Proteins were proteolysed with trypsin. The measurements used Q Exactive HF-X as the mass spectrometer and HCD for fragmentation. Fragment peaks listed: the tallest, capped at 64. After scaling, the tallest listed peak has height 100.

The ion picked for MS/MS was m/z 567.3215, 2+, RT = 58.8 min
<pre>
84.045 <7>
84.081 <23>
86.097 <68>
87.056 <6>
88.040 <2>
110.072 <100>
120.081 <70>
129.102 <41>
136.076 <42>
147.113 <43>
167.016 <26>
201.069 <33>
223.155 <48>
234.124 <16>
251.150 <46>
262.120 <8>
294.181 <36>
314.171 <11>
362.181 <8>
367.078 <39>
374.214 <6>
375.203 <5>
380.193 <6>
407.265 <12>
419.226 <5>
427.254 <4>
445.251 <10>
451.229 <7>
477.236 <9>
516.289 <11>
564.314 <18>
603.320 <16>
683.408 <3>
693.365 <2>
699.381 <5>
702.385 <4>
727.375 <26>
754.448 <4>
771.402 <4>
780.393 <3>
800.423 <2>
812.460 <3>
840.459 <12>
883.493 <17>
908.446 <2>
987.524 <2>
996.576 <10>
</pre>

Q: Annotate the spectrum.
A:
- y1 +K, 147.11
- y2 +F, 294.18
- y3 +L, 407.27
- y5 +LY, 683.41
- y6 +A, 754.45
- y7 +E, 883.49
- y8 +L, 996.58
- b2 +HL, 251.15
- b3 +E, 380.19
- b4 +A, 451.23
- b5 +L, 564.31
- b6 +Y, 727.38
- b7 +L, 840.46
- b8 +F, 987.52
- y1-H2O, 129.10
- b3-H2O, 362.18
- a2, 223.16
- a6, 699.38
- internal-LEA, 314.17
- internal-LEAL, 427.25
- internal-EALY, 477.24
- immonium E-H2O, 84.05
- immonium K-NH3, 84.08
- immonium L/I, 86.10
- immonium H, 110.07
- immonium F, 120.08
- immonium Y, 136.08

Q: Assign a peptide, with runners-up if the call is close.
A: HLEALYLFK
How sure: 0.99

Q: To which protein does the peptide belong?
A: Nuclear pore complex protein Nup98-Nup96 (Nup98, Q6PFD9), residues 1630 to 1638.